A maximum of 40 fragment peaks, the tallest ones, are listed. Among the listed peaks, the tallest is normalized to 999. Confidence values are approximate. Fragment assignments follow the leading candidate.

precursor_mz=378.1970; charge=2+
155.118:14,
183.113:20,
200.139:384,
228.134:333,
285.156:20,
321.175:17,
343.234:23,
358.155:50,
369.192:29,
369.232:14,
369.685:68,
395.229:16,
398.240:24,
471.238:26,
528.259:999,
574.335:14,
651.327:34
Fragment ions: 358.155: y3 +MAH | 471.238: y4 +I | 528.259: y5 +G | 321.175: y6++ +I | 228.134: b2 +NI | 285.156: b3 +G | 398.240: b4 +I | 200.139: a2 | 369.192: prec-H2O++ | 369.685: prec-NH3++
Best hit: NIGIMAH (very likely, 95%)
Modified residues: none
Calculated mass: 754.3796 Da
Precursor mass error: -0.2 ppm
Protein: Elongation factor G (fusA, P68790)
Protein's organism: Staphylococcus aureus
Specificity: one end was not made by the enzyme

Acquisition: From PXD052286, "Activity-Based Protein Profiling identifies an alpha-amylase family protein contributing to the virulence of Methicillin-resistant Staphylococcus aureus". organism=Staphylococcus aureus. Sample details: strain: USA300 JE2; material: cells; medium: tryptic soy agar with 100 mM MgCl2; time: 24 h growth; extract: streptavidin enrichment of probe-labelled proteins. Digestion of the proteins employed trypsin. Acquisition: CID on LTQ Orbitrap.